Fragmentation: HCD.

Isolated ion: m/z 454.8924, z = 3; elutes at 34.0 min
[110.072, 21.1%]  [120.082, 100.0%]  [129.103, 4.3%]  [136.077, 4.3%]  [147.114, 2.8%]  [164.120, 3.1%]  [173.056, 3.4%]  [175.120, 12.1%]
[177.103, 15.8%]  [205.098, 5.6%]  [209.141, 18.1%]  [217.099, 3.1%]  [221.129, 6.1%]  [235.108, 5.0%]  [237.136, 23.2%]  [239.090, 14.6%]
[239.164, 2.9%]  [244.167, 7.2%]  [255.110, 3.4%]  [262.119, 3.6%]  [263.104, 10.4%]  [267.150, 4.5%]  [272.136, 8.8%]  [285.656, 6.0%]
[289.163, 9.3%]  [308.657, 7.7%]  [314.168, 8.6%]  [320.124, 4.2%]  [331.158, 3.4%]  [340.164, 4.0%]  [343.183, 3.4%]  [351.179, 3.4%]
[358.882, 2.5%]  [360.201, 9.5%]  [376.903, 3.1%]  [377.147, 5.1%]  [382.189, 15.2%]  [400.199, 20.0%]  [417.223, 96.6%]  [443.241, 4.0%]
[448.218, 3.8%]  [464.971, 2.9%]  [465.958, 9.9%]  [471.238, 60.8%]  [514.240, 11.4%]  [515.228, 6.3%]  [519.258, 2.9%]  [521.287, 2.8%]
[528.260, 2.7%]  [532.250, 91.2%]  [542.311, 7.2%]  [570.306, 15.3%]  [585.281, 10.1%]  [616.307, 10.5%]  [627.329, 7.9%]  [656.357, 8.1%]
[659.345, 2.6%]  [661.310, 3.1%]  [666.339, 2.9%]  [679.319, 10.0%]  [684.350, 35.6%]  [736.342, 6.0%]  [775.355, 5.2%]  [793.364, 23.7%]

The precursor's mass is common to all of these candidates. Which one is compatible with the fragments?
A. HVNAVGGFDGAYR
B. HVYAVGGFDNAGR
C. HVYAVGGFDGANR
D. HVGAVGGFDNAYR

C fits best. For the b and y ions, the match counts are 4 for A, 15 for B, 17 for C and 3 for D.

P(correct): 99%
Fragment ions:
175.120 → y1
289.163 → y2
360.201 → y3
417.223 → y4
532.250 → y5
679.319 → y6
340.164 → y6^2
736.342 → y7
793.364 → y8
237.136 → b2
400.199 → b3
471.238 → b4
570.306 → b5
285.656 → b5^2
627.329 → b6
314.168 → b6^2
684.350 → b7
272.136 → y2-NH3
514.240 → y5-H2O
515.228 → y5-NH3
661.310 → y6-H2O
331.158 → y6-H2O^2
775.355 → y8-H2O
382.189 → b3-H2O
666.339 → b7-H2O
209.141 → a2
443.241 → a4
542.311 → a5
656.357 → a7
173.056 → internal-DG
177.103 → internal-GF-CO
205.098 → internal-GF
235.108 → internal-YA
262.119 → internal-GGF
263.104 → internal-FD
320.124 → internal-GFD
377.147 → internal-GGFD
110.072 → H immonium
120.082 → F immonium
136.077 → Y immonium